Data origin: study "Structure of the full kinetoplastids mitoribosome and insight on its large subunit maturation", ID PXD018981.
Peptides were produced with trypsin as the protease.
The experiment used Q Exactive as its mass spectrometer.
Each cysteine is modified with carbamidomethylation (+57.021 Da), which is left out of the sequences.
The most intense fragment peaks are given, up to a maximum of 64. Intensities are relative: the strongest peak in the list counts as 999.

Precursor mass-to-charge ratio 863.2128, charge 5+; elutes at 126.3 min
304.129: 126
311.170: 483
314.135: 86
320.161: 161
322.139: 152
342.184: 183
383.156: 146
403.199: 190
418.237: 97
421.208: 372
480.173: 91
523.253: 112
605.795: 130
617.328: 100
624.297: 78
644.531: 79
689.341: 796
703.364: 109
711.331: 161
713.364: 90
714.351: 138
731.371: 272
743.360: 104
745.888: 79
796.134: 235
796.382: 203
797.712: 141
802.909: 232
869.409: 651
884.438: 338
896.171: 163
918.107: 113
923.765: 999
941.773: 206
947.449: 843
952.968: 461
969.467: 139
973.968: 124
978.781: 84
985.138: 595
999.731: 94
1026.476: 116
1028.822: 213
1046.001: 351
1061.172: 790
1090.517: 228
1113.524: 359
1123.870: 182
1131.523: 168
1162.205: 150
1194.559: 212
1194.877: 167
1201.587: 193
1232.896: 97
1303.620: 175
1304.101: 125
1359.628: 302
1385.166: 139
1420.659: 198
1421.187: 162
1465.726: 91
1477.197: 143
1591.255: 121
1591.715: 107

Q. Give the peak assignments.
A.
- 304.129: internal GYT-H2O
- 311.170: internal PVN
- 314.135: internal PDT
- 320.161: b3
- 322.139: internal GYT
- 342.184: internal PML
- 403.199: b4-H2O
- 418.237: y7++
- 421.208: b4
- 523.253: internal PVNPD
- 617.328: b6
- 624.297: internal PVNPDT
- 689.341: y12++
- 713.364: b7-H2O
- 714.351: b7-NH3
- 731.371: b7
- 743.360: y18+++
- 745.888: y13++
- 797.712: y19+++
- 802.909: y14++
- 869.409: y21+++
- 884.438: y15++
- 923.765: y22+++
- 947.449: y23+++
- 952.968: y16++
- 985.138: y24+++
- 1026.476: b10-H2O
- 1028.822: y25+++
- 1046.001: y17++
- 1061.172: y26+++
- 1113.524: b11-H2O
- 1123.870: y28+++
- 1131.523: b11
- 1162.205: y29+++
- 1194.559: y30+++
- 1303.620: y21++
- 1359.628: b13
- 1385.166: y22++
- 1420.659: y23++
- 1477.197: y24++
- 1591.255: y26++

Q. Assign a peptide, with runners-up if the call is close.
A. {"VGYTPVNPDTSPMLAYSQYHWHYNLPQGMERPHGVNR": "near certain"}

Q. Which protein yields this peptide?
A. Uncharacterized protein (ECC02_000126, A0A7J6YIU3, Trypanosoma cruzi), residues 10 to 46 (other genes whose proteins hold it: 3).

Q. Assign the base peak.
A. What appears at m/z 923.765 is y22+++, namely the last 22 residues (YSQYHWHYNLPQGMERPHGVNR), charge 3+.

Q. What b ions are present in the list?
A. b3, b4, b6, b7, b11 and b13.

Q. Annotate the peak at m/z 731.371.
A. The ion at m/z 731.371 is b7, corresponding to the first 7 residues (VGYTPVN), charge 1+.